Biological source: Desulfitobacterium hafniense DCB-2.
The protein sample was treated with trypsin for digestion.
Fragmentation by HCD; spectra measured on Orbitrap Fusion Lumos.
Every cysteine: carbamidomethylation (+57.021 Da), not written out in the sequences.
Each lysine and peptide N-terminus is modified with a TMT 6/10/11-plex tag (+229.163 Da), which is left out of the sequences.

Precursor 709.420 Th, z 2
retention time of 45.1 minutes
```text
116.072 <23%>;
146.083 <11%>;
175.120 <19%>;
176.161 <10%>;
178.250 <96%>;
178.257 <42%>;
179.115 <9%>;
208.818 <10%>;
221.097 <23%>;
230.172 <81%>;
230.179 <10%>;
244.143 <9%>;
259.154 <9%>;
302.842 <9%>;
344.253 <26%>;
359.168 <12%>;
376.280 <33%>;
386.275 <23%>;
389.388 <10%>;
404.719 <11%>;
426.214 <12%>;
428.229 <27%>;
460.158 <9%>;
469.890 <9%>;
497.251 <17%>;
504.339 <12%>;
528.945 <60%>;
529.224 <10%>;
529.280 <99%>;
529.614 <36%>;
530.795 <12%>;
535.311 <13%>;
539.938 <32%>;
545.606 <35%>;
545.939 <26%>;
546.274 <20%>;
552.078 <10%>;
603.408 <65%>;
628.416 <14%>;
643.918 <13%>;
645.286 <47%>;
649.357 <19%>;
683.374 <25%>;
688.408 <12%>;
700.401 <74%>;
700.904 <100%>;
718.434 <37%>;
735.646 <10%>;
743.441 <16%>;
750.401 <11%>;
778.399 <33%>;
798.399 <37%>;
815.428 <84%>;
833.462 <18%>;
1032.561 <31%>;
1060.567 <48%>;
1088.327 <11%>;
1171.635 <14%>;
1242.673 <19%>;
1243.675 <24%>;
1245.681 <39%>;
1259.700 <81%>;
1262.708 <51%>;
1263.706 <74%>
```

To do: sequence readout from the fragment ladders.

Precursor m/z 709.420, charge 2+, neutral mass 1416.825 Da.

y series from the C-terminal end, starting value H2O + H+ (19.018):
y1 376.280: +357.262 = K(+229.16)
y2 504.339: +128.059 = Q
y3 603.408: +99.069 = V
y4 718.434: +115.026 = D
y5 833.462: +115.028 = D
y7 1032.561: +199.099 = a gap that may be A + Q (this step gives no order)
From the last y ion to the intact peptide (MH+): 385.27 = R with the terminal +229.16

b ladder, starting at 1.007 for a proton, read from the N-terminus:
b1 386.275: +385.268 = R with the terminal +229.16
b? 700.401: +314.126 = a gap that may be Q + W (this step gives no order)
b? 815.428: +115.027 = D
What is left from the last b ion to MH+ less water: 584.39 = residues not identified by this step

So far the sequence reads R[199.099]DDVQK, with masses in place of the unread parts.

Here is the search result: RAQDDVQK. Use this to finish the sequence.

199.099 Da is AQ, whose residues add up to 199.096.
Calculated mass 1416.809 Da; observed 1416.825 Da.

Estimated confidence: near certain, 99%
Fragment ions:
whole tag: 230.172
y1: 376.280
b1: 386.275
y2: 504.339
y3: 603.408
b4-17: 683.374
b4: 700.401
precursor-17(2+): 700.904
y4: 718.434
b5-17: 798.399
b5: 815.428
y5: 833.462
y7: 1032.561